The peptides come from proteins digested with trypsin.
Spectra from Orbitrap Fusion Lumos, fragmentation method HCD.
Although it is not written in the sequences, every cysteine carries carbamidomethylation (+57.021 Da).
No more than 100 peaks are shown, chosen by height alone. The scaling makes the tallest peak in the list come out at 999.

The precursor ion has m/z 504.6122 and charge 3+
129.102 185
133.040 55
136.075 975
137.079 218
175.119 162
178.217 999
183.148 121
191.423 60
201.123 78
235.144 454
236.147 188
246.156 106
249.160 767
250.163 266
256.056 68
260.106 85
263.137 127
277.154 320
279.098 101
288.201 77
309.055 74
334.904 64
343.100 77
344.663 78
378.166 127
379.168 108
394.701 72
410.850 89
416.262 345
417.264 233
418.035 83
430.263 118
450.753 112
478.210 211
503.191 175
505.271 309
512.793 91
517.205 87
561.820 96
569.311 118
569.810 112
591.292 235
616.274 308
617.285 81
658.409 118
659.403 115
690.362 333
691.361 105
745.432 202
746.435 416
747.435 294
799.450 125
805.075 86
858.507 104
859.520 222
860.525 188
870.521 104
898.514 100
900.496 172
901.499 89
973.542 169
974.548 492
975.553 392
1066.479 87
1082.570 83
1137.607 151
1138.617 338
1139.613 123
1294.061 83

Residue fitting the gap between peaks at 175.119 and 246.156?
The gap comes to 71.037. The residue that fits is alanine (A), residue mass 71.037.

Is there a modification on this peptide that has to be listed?
Yes. What should be reported: a diglycine remnant of ubiquitin on K8.

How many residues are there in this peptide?
It contains 12 residues.

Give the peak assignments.
immonium Y at 136.08, a2 at 249.16, y4 at 416.26, b2 at 277.15, a2 M+1 at 250.16, immonium Y M+1 at 137.08, y6 at 745.43, y8 at 973.54, y1 at 175.12, internal-VYD at 378.17, y2 at 246.16

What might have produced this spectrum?
LYVYDLSK[+114.0429]GLAR (0.99)

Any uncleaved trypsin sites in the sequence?
No missed cleavages.

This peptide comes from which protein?
Desumoylating isopeptidase 1 (DESI1, Q6ICB0), residues 11 to 22.

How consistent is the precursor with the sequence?
Against the calculated m/z of 504.6121, the error is +0.3 ppm.

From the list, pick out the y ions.
y1, y2, y4, y6 and y8.